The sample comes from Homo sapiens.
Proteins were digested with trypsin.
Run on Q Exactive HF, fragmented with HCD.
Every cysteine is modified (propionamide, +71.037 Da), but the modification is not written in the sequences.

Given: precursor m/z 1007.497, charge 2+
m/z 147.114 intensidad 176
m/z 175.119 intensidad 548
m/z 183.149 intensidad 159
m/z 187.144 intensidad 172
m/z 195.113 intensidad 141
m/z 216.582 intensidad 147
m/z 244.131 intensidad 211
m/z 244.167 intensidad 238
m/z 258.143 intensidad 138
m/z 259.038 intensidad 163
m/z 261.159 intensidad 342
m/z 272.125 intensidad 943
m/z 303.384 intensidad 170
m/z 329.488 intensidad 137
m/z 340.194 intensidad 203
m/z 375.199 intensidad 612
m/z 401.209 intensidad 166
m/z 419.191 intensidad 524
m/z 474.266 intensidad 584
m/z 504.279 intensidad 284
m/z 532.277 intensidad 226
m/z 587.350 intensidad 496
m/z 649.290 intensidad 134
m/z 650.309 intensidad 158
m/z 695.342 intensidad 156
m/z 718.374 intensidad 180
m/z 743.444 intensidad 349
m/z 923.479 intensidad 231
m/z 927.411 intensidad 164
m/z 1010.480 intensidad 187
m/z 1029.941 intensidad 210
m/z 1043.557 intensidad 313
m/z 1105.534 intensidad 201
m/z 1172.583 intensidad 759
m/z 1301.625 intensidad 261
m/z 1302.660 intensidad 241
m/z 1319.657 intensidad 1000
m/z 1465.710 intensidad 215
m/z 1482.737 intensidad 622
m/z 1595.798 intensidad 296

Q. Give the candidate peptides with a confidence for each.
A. DGVFLYFEDNAGVIVNNK, 0.99

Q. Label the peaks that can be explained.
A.
y1 147.114
a3 244.131
y2 261.159
b3 272.125
y3 375.199
b4 419.191
y4 474.266
a5 504.279
b5 532.277
y5 587.350
b6 695.342
y7 743.444
y10 1043.557
y11 1172.583
y12-H2O 1301.625
y12 1319.657
y13-NH3 1465.710
y13 1482.737
y14 1595.798

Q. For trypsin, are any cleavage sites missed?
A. Count: 0.

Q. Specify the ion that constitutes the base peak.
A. m/z 1319.657 is identified as y12, representing the last 12 residues (FEDNAGVIVNNK), charge 1+.

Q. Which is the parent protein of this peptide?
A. Large ribosomal subunit protein uL14 (RPL23, P62829), residues 92 to 109.

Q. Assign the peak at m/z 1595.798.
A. Ion: y14. m/z: 1595.798. Corresponds to the last 14 residues (LYFEDNAGVIVNNK), charge 1+.